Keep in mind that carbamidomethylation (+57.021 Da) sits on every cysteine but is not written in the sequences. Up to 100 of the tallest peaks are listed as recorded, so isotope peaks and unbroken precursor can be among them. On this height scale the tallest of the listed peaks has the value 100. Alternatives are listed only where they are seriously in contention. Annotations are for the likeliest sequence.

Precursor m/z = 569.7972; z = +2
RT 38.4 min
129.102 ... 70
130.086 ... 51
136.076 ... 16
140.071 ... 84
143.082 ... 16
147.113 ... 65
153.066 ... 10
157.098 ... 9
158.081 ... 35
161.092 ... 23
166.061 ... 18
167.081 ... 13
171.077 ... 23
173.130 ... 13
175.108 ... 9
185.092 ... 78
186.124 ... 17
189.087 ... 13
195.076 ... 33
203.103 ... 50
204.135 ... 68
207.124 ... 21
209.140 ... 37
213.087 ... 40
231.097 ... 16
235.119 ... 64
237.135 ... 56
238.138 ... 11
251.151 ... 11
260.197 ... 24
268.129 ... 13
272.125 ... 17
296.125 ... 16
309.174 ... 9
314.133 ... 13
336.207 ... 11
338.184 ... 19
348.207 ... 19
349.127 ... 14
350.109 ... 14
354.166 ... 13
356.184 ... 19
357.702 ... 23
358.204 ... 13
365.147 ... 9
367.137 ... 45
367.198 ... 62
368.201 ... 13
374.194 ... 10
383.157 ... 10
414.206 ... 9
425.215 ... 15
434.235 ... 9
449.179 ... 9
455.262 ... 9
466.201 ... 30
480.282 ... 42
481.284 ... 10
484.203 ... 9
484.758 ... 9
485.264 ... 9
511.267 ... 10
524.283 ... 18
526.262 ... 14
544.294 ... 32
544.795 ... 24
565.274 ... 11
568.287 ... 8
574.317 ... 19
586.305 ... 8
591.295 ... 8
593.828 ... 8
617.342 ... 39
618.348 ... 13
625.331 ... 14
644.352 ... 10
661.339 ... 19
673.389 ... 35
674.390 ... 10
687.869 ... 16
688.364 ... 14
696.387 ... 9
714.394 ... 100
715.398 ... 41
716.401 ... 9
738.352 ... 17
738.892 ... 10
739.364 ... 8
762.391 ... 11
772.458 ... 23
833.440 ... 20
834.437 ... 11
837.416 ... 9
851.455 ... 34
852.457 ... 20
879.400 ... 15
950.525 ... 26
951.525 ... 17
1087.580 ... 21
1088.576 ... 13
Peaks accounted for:
mz,ion
147.113,y1 +K
260.197,y2 +L
574.317,y5 +ANE
673.389,y6 +V
772.458,y7 +V
455.262,y8++ +H
367.137,b3 +DNH
466.201,b4 +V
565.274,b5 +V
879.400,b8 +ANE
129.102,y1-H2O
130.086,y1-NH3
349.127,b3-H2O
350.109,b3-NH3
449.179,b4-NH3
674.390,y6 isotope
Candidate: DNHVVANELK - secure, 99%
Modified residues: none
Elemental formula: C48H79N15O17
Error: +1.8 ppm
Matched intensity: 20%
Cleavages seen: 6 of 9
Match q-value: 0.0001
Observed mass: 1137.580 Da
Order not fixed by the main ion series: D1-N2, A6-E8

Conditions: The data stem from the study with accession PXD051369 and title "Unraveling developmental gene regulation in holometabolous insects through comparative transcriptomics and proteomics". Species sampled: Bombyx mori. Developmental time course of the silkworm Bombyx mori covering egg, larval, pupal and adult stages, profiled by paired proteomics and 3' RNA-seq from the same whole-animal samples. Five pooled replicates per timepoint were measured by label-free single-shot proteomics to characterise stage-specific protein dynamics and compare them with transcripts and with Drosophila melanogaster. The digesting enzyme was trypsin. Spectra were recorded on Orbitrap Exploris 480 using HCD fragmentation.